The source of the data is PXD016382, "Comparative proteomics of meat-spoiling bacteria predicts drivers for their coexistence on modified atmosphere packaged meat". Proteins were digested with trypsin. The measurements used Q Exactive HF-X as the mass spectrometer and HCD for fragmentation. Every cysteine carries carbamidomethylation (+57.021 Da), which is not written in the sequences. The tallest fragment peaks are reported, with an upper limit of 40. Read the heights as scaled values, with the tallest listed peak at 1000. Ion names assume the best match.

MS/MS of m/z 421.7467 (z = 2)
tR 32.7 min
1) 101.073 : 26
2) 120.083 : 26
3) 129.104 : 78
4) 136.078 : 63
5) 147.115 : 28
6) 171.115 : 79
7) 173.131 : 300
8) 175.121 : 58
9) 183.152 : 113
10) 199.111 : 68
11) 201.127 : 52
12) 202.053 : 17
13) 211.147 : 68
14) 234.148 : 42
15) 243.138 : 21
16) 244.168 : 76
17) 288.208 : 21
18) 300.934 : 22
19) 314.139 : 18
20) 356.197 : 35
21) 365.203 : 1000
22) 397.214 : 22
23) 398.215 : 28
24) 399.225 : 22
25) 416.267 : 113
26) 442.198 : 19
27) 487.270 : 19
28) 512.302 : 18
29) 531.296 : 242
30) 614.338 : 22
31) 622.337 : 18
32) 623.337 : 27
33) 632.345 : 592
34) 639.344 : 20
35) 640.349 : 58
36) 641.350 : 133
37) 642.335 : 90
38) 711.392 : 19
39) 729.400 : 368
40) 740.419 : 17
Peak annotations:
175.121 → y1
288.208 → y2
416.267 → y3
531.296 → y4
632.345 → y5
729.400 → y6
365.203 → y6^2
211.147 → b2
614.338 → y5-18
711.392 → y6-18
356.197 → y6-18^2
183.152 → a2
171.115 → int. PT-28
199.111 → int. PT
314.139 → int. PTD
442.198 → int. PTDQ
101.073 → Q immonium
Best candidate: LPTDQIR
Reliability: 0.99
Modified residues: none
Calculated monoisotopic mass: 841.4658 Da
Mass error: +15.5 ppm
Explained intensity: 71%
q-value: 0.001
Source protein: Carbamoyl phosphate synthase small chain (pyrAA, A0A1D2JX70)
Precursor neutral mass: 841.479 Da